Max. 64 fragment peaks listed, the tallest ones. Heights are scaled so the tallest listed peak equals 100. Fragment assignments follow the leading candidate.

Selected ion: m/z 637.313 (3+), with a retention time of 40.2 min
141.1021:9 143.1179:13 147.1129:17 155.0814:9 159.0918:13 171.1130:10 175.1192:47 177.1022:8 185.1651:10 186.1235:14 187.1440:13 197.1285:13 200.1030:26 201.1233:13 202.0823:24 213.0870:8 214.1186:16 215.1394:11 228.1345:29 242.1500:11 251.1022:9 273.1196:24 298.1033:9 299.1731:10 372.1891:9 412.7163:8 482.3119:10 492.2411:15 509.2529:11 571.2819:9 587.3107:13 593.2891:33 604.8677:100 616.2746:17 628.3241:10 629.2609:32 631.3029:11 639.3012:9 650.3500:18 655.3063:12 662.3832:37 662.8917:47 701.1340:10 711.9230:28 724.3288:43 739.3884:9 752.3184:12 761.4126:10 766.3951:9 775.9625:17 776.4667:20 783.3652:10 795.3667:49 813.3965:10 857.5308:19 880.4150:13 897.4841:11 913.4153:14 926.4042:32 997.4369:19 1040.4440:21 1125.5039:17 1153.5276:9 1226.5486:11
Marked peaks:
| m/z | ion |
|---|---|
| 175.1192 | y1 |
| 200.1030 | int AGA |
| 202.0823 | b2 |
| 228.1345 | int VAG |
| 242.1500 | int AVA |
| 273.1196 | b3 |
| 299.1731 | int AVAG |
| 372.1891 | b4 |
| 492.2411 | y4 |
| 571.2819 | b7 |
| 593.2891 | y5 |
| 631.3029 | p-H2O+++ |
| 724.3288 | y6 |
| 795.3667 | y7 |
| 926.4042 | y8 |
| 997.4369 | y9 |
| 1125.5039 | y11 |
| 1226.5486 | y12 |
Rank 1: NSAVAGALTGAAMAMTTSER
Conf.: 99%
Share of listed intensity explained: 36%; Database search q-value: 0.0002; Precursor neutral mass: 1908.917 Da; Order taken from the database: N1-S2, A5-A7, G10-A11, T17-E19

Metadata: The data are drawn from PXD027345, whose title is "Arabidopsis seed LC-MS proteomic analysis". The specimen is from Arabidopsis thaliana. Recorded for this sample: strain: Columbia-0; material: germinating seeds; genotype: wild type; extract: total protein, chloroform/methanol precipitation, tryptic digest. For digestion, trypsin was used. Peptides were fragmented with HCD and the spectra were recorded on Q Exactive HF.